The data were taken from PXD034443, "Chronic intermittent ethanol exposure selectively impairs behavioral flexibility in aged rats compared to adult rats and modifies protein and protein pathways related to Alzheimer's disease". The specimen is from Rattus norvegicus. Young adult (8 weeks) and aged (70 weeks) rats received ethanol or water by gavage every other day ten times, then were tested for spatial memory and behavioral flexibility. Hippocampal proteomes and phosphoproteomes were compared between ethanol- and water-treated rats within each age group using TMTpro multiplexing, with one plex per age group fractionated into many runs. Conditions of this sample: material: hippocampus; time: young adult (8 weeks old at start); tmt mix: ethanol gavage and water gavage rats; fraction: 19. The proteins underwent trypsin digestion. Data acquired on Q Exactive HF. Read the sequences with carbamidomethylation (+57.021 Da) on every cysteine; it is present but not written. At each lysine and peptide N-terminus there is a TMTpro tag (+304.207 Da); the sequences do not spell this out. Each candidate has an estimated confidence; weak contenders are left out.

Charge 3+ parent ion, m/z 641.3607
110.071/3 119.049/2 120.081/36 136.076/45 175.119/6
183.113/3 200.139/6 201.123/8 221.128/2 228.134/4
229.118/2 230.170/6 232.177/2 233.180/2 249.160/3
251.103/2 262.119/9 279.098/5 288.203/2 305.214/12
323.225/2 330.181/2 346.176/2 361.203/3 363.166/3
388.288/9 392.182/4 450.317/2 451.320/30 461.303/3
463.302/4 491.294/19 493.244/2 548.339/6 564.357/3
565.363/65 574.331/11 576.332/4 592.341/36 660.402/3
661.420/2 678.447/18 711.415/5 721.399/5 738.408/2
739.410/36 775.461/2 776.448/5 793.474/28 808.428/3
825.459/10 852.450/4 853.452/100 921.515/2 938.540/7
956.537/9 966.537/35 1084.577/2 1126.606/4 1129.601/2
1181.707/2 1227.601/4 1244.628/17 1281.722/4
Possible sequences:
1) WTFNLYDINK (99%)
Elemental formula: C79[13C]14H138N16[15N]4O23
Monoisotopic mass: 1921.0595 Da
Error: +0.4 ppm
Bond coverage: 9 of 9
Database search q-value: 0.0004
Protein match: A-type potassium channel modulatory protein KCNIP1 (Kcnip1, Q8R426)
Organism: Rattus norvegicus
Neutral mass: 1921.060 Da
Residues the ladder does not order: none
Annotation:
110.071/3 [?] 119.049/2 [?] 120.081/36 [imm(F)] 136.076/45 [imm(Y)] 175.119/6 [?]
183.113/3 [?] 200.139/6 [internal-NL-CO] 201.123/8 [internal-DI-CO] 221.128/2 [?] 228.134/4 [internal-NL]
229.118/2 [internal-DI] 230.170/6 [?] 232.177/2 [?] 233.180/2 [?] 249.160/3 [?]
251.103/2 [internal-YD-CO] 262.119/9 [internal-FN] 279.098/5 [internal-YD] 288.203/2 [?] 305.214/12 [cleaved tag]
323.225/2 [?] 330.181/2 [?] 346.176/2 [?] 361.203/3 [?] 363.166/3 [internal-TFN]
388.288/9 [?] 392.182/4 [internal-LYD] 450.317/2 [?] 451.320/30 [y1] 461.303/3 [?]
463.302/4 [a1] 491.294/19 [b1] 493.244/2 [?] 548.339/6 [y2-NH3] 564.357/3 [?]
565.363/65 [y2] 574.331/11 [b2-H2O] 576.332/4 [?] 592.341/36 [b2] 660.402/3 [?]
661.420/2 [y3-NH3] 678.447/18 [y3] 711.415/5 [a3] 721.399/5 [b3-H2O] 738.408/2 [?]
739.410/36 [b3] 775.461/2 [y4-H2O] 776.448/5 [y4-NH3] 793.474/28 [y4] 808.428/3 [?]
825.459/10 [a4] 852.450/4 [?] 853.452/100 [b4] 921.515/2 [?] 938.540/7 [a5]
956.537/9 [y5] 966.537/35 [b5] 1084.577/2 [?] 1126.606/4 [?] 1129.601/2 [b6]
1181.707/2 [?] 1227.601/4 [b7-NH3] 1244.628/17 [b7] 1281.722/4 [?]